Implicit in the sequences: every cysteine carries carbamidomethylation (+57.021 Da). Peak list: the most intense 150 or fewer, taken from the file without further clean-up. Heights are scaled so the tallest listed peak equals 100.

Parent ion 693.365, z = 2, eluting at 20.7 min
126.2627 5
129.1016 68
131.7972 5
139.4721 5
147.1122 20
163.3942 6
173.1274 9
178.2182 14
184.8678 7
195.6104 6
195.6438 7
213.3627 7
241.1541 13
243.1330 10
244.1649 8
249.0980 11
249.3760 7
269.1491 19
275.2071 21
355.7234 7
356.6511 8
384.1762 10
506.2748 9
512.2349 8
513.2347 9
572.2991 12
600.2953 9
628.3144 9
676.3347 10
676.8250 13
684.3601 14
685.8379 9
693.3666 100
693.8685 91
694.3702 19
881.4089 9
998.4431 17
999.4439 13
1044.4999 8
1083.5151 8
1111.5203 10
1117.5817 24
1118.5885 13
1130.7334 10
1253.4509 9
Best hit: [Delta:H(2)C(2)]-LEDQKDENIKK
How sure: moderate, 75%
Observed mass: 1384.715 Da
Ions assigned: y1 at 147.1122 | y2 at 275.2071 | y9 at 1117.5817 | b2 at 269.1491 | b3 at 384.1762 | b4 at 512.2349 | b8 at 998.4431 | b9 at 1111.5203 | y1-H2O at 129.1016 | a2 at 241.1541 | precursor-H2O++ at 684.3601 | precursor++ at 693.3666 | precursor++ isotope at 693.8685 | precursor++ 2nd isotope at 694.3702 | b8 isotope at 999.4439 | y9 isotope at 1118.5885

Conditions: Organism: Flavobacterium johnsoniae UW101. Sample details: strain: UW101; extract: SDS-PAGE gel bands, trypsin digest. Proteins were proteolysed with trypsin. Note that the instrument was Orbitrap Fusion Lumos.